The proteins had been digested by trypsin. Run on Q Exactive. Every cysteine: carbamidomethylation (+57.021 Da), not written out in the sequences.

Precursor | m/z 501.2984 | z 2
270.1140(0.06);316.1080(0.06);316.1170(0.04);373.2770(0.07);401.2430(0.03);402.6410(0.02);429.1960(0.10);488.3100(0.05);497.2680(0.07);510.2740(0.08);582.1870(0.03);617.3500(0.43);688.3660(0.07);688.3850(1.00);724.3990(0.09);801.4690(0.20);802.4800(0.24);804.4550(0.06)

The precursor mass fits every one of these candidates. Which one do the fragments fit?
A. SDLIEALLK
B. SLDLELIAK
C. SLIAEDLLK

C = SLIAEDLLK. Tally of matched b and y ions: 1 for A, 2 for B and 6 for C.

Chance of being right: 0.99
Labelled peaks:
373.2770	y3
401.2430	y7(2+)
429.1960	int IAED
488.3100	y4
617.3500	y5
688.3850	y6
724.3990	b7-H2O
801.4690	y7